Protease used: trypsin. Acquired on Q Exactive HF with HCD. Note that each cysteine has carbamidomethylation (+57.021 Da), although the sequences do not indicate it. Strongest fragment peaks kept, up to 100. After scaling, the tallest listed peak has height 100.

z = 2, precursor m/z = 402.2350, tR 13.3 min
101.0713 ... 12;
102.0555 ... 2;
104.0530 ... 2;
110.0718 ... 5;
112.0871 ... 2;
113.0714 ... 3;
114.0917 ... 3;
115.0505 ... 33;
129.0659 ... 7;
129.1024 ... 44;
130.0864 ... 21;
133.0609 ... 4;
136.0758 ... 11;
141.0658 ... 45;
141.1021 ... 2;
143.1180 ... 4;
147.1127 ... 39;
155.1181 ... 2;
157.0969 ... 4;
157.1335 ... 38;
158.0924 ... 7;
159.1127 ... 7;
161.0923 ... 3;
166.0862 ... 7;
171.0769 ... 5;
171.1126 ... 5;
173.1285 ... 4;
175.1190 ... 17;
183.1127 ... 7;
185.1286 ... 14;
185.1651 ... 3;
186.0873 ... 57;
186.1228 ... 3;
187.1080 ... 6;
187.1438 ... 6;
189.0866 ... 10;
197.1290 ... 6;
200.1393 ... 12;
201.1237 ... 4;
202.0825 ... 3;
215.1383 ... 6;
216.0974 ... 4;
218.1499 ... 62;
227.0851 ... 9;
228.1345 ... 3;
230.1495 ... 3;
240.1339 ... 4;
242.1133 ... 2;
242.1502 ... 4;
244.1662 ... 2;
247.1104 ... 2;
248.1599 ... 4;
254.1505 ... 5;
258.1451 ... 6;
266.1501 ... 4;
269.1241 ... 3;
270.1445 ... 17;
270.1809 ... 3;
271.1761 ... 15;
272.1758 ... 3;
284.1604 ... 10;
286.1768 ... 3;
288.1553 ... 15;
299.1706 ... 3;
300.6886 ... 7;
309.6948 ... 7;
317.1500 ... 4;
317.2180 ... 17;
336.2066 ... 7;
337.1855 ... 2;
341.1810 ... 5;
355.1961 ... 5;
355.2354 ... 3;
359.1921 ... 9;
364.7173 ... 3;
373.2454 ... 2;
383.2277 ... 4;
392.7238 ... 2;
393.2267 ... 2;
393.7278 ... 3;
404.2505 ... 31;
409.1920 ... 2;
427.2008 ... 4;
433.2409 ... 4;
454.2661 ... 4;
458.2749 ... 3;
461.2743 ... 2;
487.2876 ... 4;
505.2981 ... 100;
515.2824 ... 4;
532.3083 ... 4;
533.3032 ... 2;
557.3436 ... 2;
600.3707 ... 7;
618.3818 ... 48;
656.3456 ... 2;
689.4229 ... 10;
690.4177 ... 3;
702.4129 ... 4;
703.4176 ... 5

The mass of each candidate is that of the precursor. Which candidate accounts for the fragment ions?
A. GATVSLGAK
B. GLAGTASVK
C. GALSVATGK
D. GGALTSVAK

D
Matched b and y ion counts: 3 for A, 6 for B, 3 for C and 11 for D.

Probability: 0.99
Explained peaks: {"y5+": 505.2981, "y2+": 218.1499, "b3+": 186.0873, "y6+": 618.3818, "y1-H2O+": 129.1024, "y1+": 147.1127, "int(AL-CO)": 157.1335, "b2+": 115.0505, "y4+": 404.2505, "y1-NH3+": 130.0864, "y3+": 317.2180, "int(TSV-H2O)": 270.1445, "a4+": 271.1761, "int(TSV)": 288.1553, "int(AL)": 185.1286, "y2-H2O+": 200.1393, "int(GA-CO)": 101.0713, "y7+": 689.4229, "int(TS)": 189.0866, "int(TSVA)": 359.1921, "y6-H2O++": 300.6886, "int(GA)": 129.0659, "y6++": 309.6948, "int(SV-CO)": 159.1127, "y7-H2O++": 336.2066, "y6-H2O+": 600.3707, "a3+": 158.0924, "int(SV)": 187.1080, "int(LT)": 215.1383, "int(LT-H2O)": 197.1290, "int(SVA)": 258.1451, "int(LT-CO)": 187.1438, "int(VA)": 171.1126, "int(TS-H2O)": 171.0769, "y2-NH3+": 201.1237, "int(VA-CO)": 143.1180, "y5-H2O+": 487.2876, "int(SVA-H2O)": 240.1339, "int(GAL)": 242.1502, "y8-H2O++": 364.7173, "int(ALT)": 286.1768, "b4+": 299.1706, "int(TS-CO)": 161.0923, "parent-H2O++": 393.2267}